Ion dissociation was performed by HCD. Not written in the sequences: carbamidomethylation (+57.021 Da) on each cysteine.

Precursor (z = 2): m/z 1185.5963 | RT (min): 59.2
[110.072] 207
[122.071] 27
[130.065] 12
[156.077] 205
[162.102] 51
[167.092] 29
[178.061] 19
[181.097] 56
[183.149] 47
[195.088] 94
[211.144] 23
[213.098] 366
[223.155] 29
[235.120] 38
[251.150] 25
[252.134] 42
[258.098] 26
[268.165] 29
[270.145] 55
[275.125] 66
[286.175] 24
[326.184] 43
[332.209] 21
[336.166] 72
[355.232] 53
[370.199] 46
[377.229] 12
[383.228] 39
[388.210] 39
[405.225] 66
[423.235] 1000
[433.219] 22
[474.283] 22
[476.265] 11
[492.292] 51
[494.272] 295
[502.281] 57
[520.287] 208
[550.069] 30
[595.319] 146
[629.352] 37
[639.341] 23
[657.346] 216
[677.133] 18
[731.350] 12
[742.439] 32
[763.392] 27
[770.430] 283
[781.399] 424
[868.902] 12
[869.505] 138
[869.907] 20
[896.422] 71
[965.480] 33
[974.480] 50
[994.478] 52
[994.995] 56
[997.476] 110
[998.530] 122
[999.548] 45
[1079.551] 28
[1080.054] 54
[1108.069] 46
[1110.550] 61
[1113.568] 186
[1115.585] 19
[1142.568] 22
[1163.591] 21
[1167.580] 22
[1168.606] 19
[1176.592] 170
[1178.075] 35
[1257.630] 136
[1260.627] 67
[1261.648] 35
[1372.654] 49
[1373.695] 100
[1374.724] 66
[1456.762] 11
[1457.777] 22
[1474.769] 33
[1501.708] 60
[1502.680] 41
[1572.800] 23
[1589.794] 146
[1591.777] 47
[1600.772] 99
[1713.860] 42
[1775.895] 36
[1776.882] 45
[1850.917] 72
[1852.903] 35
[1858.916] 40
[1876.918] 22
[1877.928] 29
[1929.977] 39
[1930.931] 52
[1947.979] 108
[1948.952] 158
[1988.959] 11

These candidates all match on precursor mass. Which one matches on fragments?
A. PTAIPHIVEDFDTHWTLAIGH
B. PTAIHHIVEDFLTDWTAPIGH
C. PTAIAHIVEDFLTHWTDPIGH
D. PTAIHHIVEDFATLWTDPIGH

Pick B, PTAIHHIVEDFLTDWTAPIGH.

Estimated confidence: 0.99
Annotated peaks:
110.07  immonium H
156.08  y1
181.10  b2-H2O
183.15  PI-CO internal
195.09  y2-H2O
211.14  PI internal
213.10  y2
223.16  IH-CO internal
251.15  IH internal
252.13  b3-H2O
268.17  PIG internal
270.15  b3
275.13  HH internal
286.18  TAI internal
326.18  y3
355.23  a4
383.23  b4
388.21  IHH internal
405.23  y4-H2O
423.24  y4
492.29  a5
494.27  y5
502.28  b5-H2O
520.29  b5
595.32  y6
629.35  a6
639.34  b6-H2O
657.35  b6
742.44  a7
763.39  y7-H2O
770.43  b7
781.40  y7
869.51  b8
896.42  y8
965.48  b17-H2O 2+
974.48  b17 2+
994.48  y17 2+
997.48  y9
998.53  b9
1079.55  b19 2+
1080.05  b19 2+ isotope
1108.07  b20 2+
1110.55  y10
1113.57  b10
1176.59  parent-H2O 2+
1257.63  y11
1260.63  b11
1372.65  y12
1456.76  b13-H2O
1474.77  b13
1501.71  y13
1589.79  b14
1600.77  y14
1713.86  y15
1775.90  b15
1850.92  y16
1858.92  b16-H2O
1876.92  b16
1877.93  b16 isotope
1929.98  b17-H2O
1947.98  b17